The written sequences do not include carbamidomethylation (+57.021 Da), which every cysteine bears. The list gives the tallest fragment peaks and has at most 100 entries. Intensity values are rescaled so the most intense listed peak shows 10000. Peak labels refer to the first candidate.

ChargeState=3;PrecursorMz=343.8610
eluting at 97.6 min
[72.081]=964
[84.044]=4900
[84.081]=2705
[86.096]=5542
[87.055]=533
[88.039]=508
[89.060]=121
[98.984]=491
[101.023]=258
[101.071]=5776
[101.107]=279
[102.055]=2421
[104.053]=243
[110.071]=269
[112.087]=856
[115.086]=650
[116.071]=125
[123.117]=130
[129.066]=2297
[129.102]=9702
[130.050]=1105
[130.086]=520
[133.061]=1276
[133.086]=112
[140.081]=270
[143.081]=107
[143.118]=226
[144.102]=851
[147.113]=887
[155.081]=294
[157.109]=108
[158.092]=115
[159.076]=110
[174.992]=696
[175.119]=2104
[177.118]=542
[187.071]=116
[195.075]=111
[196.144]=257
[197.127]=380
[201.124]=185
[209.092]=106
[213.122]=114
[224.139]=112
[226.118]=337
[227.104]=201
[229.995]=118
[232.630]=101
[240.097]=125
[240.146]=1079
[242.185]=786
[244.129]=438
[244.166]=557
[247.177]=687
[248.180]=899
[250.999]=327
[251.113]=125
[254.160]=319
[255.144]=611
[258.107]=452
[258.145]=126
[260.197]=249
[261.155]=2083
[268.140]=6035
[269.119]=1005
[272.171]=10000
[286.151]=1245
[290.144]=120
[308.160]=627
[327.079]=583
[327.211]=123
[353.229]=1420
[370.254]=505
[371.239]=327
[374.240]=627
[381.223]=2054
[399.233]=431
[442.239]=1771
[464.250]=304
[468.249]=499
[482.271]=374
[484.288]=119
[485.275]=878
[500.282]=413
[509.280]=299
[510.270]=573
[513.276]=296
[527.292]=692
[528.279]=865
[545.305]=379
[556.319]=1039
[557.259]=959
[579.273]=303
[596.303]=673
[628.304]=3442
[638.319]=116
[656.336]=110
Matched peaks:
ion	m/z
y1	133.061
y2	261.155
y3	374.240
b2	286.151
b3	399.233
b4	528.279
b5	656.336
y2-NH3	244.129
y4-H2O	484.288
y4-NH3	485.275
b2-H2O	268.140
b3-H2O	381.223
b4-H2O	510.270
b5-H2O	638.319
a1	102.055
a3	371.239
a4	500.282
internal RLEQ	527.292
immonium E-H2O	84.044
immonium K-NH3	84.081
immonium L/I	86.096
immonium N	87.055
immonium Q	101.071
immonium K	101.107
immonium R-NH3	112.087
Peptide: ERLEQLKN
Reliability: 99%
Not ruled out: none in contention
Modified residues: none
Molecular formula: C43H76N14O15
Mass error: -0.3 ppm
Matched intensity: 42%
Cleavages seen: 6 of 7
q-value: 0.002
Measured neutral mass: 1028.561 Da
Order taken from the database: E1-R2

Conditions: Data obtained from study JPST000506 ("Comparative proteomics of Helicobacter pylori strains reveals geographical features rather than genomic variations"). Conditions of this sample: organism: Helicobacter pylori. enzyme=trypsin.